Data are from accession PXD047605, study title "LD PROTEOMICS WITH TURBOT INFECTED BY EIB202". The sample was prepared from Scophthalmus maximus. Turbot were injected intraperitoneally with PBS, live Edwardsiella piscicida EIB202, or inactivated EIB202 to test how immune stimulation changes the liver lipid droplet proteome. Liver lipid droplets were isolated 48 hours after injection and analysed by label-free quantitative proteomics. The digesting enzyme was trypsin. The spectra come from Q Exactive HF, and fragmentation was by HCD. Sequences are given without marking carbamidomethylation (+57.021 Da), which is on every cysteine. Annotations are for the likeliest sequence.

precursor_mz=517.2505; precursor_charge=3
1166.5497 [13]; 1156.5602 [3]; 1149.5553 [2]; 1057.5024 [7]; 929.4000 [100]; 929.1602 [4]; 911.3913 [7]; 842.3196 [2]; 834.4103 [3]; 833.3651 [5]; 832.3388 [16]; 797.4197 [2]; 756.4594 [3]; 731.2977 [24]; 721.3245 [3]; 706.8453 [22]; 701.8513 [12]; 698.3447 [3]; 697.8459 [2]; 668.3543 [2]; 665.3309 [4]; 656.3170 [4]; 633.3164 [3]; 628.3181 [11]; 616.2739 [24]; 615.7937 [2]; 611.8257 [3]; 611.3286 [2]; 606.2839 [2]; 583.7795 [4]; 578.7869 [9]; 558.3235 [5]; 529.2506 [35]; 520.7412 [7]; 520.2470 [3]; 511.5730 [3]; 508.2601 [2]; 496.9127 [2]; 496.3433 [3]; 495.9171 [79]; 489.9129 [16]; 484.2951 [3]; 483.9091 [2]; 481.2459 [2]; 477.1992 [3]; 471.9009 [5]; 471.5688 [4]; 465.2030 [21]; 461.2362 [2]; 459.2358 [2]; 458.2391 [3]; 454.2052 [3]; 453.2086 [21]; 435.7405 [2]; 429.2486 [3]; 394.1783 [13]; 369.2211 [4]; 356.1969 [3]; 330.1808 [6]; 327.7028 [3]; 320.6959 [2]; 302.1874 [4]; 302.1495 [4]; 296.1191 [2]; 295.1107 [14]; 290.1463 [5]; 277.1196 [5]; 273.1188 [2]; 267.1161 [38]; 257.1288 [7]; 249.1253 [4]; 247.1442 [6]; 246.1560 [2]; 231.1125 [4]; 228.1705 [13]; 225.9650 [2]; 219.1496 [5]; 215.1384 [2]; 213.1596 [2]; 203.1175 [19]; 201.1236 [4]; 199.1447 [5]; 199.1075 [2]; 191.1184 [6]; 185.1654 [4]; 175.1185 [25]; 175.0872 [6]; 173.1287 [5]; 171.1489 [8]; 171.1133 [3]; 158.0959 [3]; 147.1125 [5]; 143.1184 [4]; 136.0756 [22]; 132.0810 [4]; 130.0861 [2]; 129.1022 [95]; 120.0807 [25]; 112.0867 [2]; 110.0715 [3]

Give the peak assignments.
  112.0867 imm(R-17)
  120.0807 imm(F)
  136.0756 imm(Y)
  171.1133 internal PT-28
  171.1489 internal VV-28
  175.1185 y1
  199.1075 internal PT
  199.1447 internal VV
  219.1496 internal FV-28
  228.1705 internal VK
  231.1125 b2-64
  247.1442 internal FV
  267.1161 a2
  273.1188 y2-17
  290.1463 y2
  295.1107 b2
  330.1808 b3-64
  394.1783 b3
  429.2486 b4-64
  453.2086 y3
  465.2030 y7^2+
  477.1992 internal PTDY
  495.9171 precursor-64^3+
  511.5730 precursor-17^3+
  520.2470 y8-18^2+
  520.7412 y8-17^2+
  529.2506 y8^2+
  578.7869 y9^2+
  616.2739 y4
  628.3181 y10^2+
  701.8513 y11^2+
  731.2977 y5
  832.3388 y6
  911.3913 y7-18
  929.4000 y7
  1057.5024 y8
  1156.5602 y9

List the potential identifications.
M[Oxidation]FVVKPTDYYDR
Confidence: 99%

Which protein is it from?
NADH dehydrogenase [ubiquinone] 1 beta subcomplex subunit 5, mitochondrial (SMAX5B_022526, A0A2U9C2N0), residues 91 to 102; it is shared, with other genes numbering 1.

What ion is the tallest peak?
m/z 929.4000 is due to y7, that is, the last 7 residues (PTDYYDR), charge 1+.